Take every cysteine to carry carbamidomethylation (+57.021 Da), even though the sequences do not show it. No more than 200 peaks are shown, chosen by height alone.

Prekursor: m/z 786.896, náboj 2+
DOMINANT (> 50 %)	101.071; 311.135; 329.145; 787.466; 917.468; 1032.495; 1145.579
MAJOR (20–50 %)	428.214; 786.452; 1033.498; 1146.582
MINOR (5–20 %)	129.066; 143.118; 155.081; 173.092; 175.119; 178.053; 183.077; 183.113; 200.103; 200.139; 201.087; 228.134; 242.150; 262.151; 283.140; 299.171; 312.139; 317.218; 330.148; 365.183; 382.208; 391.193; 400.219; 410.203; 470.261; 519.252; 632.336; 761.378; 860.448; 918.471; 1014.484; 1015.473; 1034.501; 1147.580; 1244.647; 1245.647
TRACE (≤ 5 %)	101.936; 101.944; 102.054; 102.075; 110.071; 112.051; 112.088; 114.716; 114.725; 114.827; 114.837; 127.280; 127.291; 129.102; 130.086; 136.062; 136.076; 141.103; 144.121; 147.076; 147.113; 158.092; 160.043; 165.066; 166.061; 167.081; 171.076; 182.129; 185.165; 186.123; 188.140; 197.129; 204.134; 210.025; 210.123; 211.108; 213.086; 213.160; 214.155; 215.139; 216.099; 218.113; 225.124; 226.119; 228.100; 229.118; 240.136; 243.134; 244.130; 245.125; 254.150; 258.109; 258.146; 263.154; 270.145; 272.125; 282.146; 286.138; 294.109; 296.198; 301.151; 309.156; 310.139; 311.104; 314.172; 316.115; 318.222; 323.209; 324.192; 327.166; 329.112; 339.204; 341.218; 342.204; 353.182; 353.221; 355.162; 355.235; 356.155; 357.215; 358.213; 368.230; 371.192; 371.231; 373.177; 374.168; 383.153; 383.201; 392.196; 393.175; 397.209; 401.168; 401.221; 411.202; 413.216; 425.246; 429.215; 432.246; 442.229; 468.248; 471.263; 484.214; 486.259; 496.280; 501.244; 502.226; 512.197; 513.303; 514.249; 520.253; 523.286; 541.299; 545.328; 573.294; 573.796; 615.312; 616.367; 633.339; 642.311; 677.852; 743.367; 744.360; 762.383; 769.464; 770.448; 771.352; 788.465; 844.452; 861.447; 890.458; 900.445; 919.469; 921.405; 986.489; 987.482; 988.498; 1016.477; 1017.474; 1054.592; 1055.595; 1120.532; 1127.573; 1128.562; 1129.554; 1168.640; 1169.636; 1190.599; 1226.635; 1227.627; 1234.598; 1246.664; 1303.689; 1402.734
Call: EAQVIDGVEIQESR - 99%
Modified residues: none; Elemental formula: C65H109N19O26; Backbone bonds with an ion: 12 of 13; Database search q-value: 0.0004; Order not fixed by the main ion series: E1-A2
Peak labels:
ion	m/z
imm. Q	101.071
a1	102.054
imm. R-NH3	112.088
y1-NH3	158.092
a2	173.092
y1	175.119
b2-H2O	183.077
internal VI-CO	185.165
internal AQ	200.103
internal QV-CO	200.139
b2	201.087
internal VI	213.160
internal IQ-CO	214.155
internal EI-CO	215.139
internal EI-H2O	225.124
internal QV	228.134
internal ID	229.118
internal IQ	242.150
internal EI	243.134
y2-NH3	245.125
internal QE	258.109
y2	262.151
y2 13C	263.154
internal DGV	272.125
internal IDG	286.138
internal AQV	299.171
a3	301.151
b3-H2O	311.135
b3-H2O 13C	312.139
internal VEI-H2O	324.192
b3	329.145
b3 13C	330.148
internal QVI	341.218
internal VEI	342.204
internal EIQ-H2O	353.182
internal EIQ	371.192
y3-NH3	374.168
y3	391.193
y3 13C	392.196
a4	400.219
internal DGVE	401.168
a4 13C	401.221
b4-H2O	410.203
b4	428.214
b4 13C	429.215
internal VEIQ	470.261
internal VEIQ 13C	471.263
y4-H2O	501.244
y4-NH3	502.226
a5	513.303
y4	519.252
y4 13C	520.253
b5-H2O	523.286
b5	541.299
y10^2+	573.294
y10^2+ 13C	573.796
y5-NH3	615.312
y5	632.336
y5 13C	633.339
y12-H2O^2+	677.852
y6-H2O	743.367
y6	761.378
y6 13C	762.383
y7	860.448
y7 13C	861.447
y8-NH3	900.445
y8	917.468
y8 13C	918.471
y8 13C2	919.469
y9-H2O	1014.484
y9-NH3	1015.473
y9-NH3 13C	1016.477
y9-NH3 13C2	1017.474
y9	1032.495
y9 13C	1033.498
y9 13C2	1034.501
y10-H2O	1127.573
y10-NH3	1128.562
y10	1145.579
y10 13C	1146.582
y10 13C2	1147.580
y11-H2O	1226.635
y11	1244.647
y11 13C	1245.647

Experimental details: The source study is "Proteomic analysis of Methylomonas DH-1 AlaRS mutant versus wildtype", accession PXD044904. The sample analysed here came from Methylomonas sp. The sample: strain: DH-1; material: cells; medium: nitrate mineral salts medium with 20% methane. Digested with trypsin. Recorded with HCD fragmentation (instrument: Q Exactive Plus).